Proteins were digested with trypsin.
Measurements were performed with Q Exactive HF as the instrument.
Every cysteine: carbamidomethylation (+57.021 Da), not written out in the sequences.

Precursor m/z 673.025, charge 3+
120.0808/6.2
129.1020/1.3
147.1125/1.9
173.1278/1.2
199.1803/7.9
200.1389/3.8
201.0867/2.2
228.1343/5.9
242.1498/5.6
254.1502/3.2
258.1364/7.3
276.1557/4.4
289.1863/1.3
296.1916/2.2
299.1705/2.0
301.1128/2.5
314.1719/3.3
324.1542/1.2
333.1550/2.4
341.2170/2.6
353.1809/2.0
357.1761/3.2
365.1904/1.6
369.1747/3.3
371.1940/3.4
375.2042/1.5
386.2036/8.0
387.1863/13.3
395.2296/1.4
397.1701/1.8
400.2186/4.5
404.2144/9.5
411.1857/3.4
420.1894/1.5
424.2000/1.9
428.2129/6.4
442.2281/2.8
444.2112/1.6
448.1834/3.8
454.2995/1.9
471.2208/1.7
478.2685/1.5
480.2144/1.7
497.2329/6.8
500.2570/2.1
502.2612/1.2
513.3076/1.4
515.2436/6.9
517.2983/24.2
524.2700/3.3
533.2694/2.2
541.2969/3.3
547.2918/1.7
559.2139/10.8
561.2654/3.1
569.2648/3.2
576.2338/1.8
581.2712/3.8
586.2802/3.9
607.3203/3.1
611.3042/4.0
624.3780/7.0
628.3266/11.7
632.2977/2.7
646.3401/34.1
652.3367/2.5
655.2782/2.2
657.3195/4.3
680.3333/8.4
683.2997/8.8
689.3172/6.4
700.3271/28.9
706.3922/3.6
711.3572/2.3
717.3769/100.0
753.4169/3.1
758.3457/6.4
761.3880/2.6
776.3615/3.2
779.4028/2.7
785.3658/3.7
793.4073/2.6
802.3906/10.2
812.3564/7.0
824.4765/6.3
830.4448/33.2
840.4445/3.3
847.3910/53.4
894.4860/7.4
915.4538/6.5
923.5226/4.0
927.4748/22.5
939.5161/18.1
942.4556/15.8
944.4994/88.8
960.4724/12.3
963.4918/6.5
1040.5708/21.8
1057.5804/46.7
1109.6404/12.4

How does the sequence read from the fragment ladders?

Charge 3+ and m/z 673.025 put the neutral mass of the precursor at 2016.053 Da.

y series read C-terminus first; origin at water plus a proton (19.018):
y1 147.1125: +128.0947 = K
y2 276.1557: +129.0432 = E
y3 404.2144: +128.0587 = Q
y4 517.2983: +113.0839 = L/I
y5 646.3401: +129.0418 = E
y6 717.3769: +71.0368 = A
y8 944.4994: +227.1225 = a gap consistent with A + R, or L/I + N, or Q + V
y9 1057.5804: +113.0810 = L/I
Last y -> MH+ (whole peptide): 959.48 = an unread stretch

The b series is read from the N-terminus and starts from a proton (1.007):
b? 400.2186: +399.2113 = an unread stretch
b? 515.2436: +115.0250 = D
b? 586.2802: +71.0366 = A
b? 700.3271: +114.0469 = N
b? 847.3910: +147.0639 = F
b? 960.4724: +113.0814 = L/I

What the steps support is (399.2113 Da)DANFLL(227.1225 Da)AELQEK; they leave the rest open. Each L may be isoleucine.

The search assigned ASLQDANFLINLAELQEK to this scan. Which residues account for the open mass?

ASLQ accounts for the 399.2113 gap (calc. 399.212).
NL accounts for the 227.1225 gap (calc. 227.127).
The peptide's calculated mass is 2016.053 Da.

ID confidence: confident
Fragment annotation:
y1	147.1125
y2	276.1557
y3	404.2144
y4	517.2983
y5	646.3401
y6	717.3769
y8	944.4994
y9	1057.5804
b4	400.2186
b5	515.2436
b6	586.2802
b7	700.3271
b8	847.3910
b9	960.4724
y1-H2O	129.1020
y3-H2O	386.2036
y3-NH3	387.1863
y5-H2O	628.3266
y8-NH3	927.4748
y9-NH3	1040.5708
b3-H2O	254.1502
b5-H2O	497.2329
b6-NH3	569.2648
b7-NH3	683.2997
b9-H2O	942.4556
IN-CO internal	200.1389
AE internal	201.0867
IN internal	228.1343
LQ internal	242.1498
NLA internal	299.1705
DAN internal	301.1128
LAE internal	314.1719
ANF internal	333.1550
LIN internal	341.2170
ELQ-H2O internal	353.1809
LQD internal	357.1761
ELQ internal	371.1940
NFL internal	375.2042
LQDA internal	428.2129
AELQ internal	442.2281
SLQD internal	444.2112
DANF internal	448.1834
LINL internal	454.2995
imm F	120.0808